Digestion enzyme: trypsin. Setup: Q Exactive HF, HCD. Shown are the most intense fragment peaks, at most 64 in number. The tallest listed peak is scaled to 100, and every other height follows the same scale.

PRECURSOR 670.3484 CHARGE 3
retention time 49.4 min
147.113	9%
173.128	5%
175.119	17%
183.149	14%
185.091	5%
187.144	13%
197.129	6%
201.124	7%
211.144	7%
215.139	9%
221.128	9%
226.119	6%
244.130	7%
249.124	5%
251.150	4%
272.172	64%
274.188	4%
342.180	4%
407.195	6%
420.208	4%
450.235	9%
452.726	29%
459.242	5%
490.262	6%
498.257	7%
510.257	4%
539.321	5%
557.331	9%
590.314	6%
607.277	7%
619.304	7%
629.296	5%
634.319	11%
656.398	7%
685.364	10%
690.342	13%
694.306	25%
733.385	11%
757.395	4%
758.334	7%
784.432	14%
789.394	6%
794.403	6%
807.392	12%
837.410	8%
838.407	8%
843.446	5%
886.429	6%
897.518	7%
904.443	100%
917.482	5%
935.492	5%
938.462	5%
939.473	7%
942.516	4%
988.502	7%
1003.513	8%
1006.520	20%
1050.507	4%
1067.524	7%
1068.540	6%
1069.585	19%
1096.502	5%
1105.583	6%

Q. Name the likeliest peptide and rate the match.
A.
#1 GKDVAYVTTAVPLSAEMEK [high]

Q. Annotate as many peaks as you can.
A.
904.443  y8
452.726  y8++
694.306  y6
1006.520  b10
183.149  internal PL-CO
807.392  y7
634.319  b6
733.385  b7
147.113  y1
1003.513  y9
244.130  internal KD
211.144  internal PL
988.502  b10-H2O
201.124  internal VT
498.257  internal PLSAE
607.277  y5
886.429  y8-H2O
197.129  internal VP
1105.583  b11
407.195  y3
173.128  internal VT-CO
629.296  internal PLSAEM
459.242  b9-H2O++

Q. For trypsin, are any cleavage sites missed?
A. Yes, 1: after K2.

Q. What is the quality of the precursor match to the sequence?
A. The expected m/z is 670.3468, making the error +2.3 ppm.

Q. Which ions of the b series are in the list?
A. b6, b7, b10 and b11.